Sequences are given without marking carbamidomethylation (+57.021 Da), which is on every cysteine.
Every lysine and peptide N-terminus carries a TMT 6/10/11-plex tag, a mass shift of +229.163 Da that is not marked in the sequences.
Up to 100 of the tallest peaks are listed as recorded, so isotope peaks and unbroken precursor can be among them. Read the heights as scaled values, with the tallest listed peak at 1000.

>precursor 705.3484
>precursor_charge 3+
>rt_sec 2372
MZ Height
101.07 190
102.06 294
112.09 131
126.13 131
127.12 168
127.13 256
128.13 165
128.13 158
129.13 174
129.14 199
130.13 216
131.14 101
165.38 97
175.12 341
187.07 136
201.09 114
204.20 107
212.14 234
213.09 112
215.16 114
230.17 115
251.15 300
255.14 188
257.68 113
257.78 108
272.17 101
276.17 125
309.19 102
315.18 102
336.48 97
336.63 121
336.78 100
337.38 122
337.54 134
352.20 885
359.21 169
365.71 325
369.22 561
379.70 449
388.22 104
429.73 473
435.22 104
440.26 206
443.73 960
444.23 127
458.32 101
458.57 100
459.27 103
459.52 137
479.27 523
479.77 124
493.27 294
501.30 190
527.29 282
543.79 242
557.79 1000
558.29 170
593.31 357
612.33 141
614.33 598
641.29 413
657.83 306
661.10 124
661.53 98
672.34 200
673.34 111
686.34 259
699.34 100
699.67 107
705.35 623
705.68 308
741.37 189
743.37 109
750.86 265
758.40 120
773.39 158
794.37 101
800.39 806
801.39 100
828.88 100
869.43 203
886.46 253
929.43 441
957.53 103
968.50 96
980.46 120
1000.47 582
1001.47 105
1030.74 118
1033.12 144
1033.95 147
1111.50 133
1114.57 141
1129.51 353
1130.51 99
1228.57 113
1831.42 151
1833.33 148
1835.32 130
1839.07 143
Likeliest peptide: RDQEQVEAEGESSAPPR (confident)
Modifications: only the fixed ones
Formula: C83[13C]4H141N26[15N]O34
Monoisotopic mass: 2113.0239 Da
Share of listed intensity explained: 71%
Bond coverage: 15 of 16
Protein match: DET1- and DDB1-associated protein 1 (Dda1, Q9D9Z5)
Protein's organism: Mus musculus
Measured neutral mass: 2113.023 Da
Order not shown by the fragments: R1-D2
Peak identities: 101.07 [immonium Q], 102.06 [immonium E], 112.09 [immonium R-NH3], 126.13 [reporter ion], 127.12 [reporter ion], 127.13 [reporter ion], 128.13 [reporter ion], 128.13 [reporter ion], 129.13 [reporter ion], 129.14 [reporter ion], 130.13 [reporter ion], 131.14 [reporter ion], 175.12 [y1], 187.07 [internal-EG], 201.09 [internal-EA], 230.17 [cleaved tag], 251.15 [b2++], 255.14 [y2-NH3], 272.17 [y2], 315.18 [b3++], 352.20 [y3-NH3], 369.22 [y3], 379.70 [b4++], 435.22 [b5-NH3++], 440.26 [y4], 443.73 [b5++], 444.23 [b5++ iso1], 493.27 [b6++], 501.30 [b2], 527.29 [y5], 557.79 [b7++], 558.29 [b7++ iso1], 593.31 [b8++], 612.33 [b3-NH3], 614.33 [y6], 657.83 [b9++], 686.34 [b10++], 699.34 [precursor-H2O+++], 699.67 [precursor-H2O+++ iso1], 705.35 [precursor+++], 705.68 [precursor+++ iso1], 741.37 [b4-NH3], 743.37 [y7], 750.86 [b11++], 758.40 [b4], 794.37 [b12++], 800.39 [y8], 801.39 [y8 iso1], 828.88 [b13-H2O++], 869.43 [b5-NH3], 886.46 [b5], 929.43 [y9], 968.50 [b6-NH3], 1000.47 [y10], 1001.47 [y10 iso1], 1111.50 [y11-H2O], 1114.57 [b7], 1129.51 [y11], 1130.51 [y11 iso1], 1228.57 [y12]

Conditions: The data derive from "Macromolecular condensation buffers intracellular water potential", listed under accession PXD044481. This sample is of Mus musculus origin. Experimental condition: material: primary lung fibroblasts; tmt channels: control, hypoosmotic, hyperosmotic, low temperature, high temperature (duplicates) mixed in one run. The enzyme used for digestion was trypsin. The measurements used Q Exactive as the mass spectrometer and HCD for fragmentation.